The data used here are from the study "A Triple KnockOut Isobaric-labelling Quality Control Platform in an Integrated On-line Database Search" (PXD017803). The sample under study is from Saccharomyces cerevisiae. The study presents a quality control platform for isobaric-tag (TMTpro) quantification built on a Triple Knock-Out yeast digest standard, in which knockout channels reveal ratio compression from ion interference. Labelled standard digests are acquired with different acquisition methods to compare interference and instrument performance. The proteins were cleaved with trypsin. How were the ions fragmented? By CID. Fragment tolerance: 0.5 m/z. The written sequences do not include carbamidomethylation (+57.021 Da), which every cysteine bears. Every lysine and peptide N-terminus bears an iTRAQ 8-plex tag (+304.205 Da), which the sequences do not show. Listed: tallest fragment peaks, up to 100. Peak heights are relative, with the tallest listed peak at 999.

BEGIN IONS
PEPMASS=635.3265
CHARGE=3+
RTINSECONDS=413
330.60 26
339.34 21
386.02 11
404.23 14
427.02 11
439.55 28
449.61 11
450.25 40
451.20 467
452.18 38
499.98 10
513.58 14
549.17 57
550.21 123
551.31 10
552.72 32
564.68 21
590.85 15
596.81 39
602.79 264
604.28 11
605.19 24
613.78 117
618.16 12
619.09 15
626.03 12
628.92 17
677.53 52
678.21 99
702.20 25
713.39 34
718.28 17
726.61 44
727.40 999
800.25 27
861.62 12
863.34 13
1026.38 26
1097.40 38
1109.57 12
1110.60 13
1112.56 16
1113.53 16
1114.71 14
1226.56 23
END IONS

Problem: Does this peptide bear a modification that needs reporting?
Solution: Yes, this peptide carries phosphorylation on T4.

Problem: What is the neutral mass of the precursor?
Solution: 1902.958 Da, obtained as 3 × (m/z − 1.00728).

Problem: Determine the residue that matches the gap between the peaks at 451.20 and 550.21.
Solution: The gap is 99.01, which matches valine (V), residue mass 99.07.

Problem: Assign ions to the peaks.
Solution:
439.55: y5++
451.20: y1+
452.18: y1+ isotope
549.17: b7++
550.21: y2+
551.31: y2+ isotope
552.72: y7++
564.68: b8-H3PO4++
602.79: p-H3PO4+++
613.78: b8++
702.20: b4-H3PO4+
727.40: b10++
800.25: b4+
1026.38: b6+
1097.40: b7+
1226.56: b8+

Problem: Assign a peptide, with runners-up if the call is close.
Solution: NEAT(+79.97)PEAEQVK
ID confidence: 0.98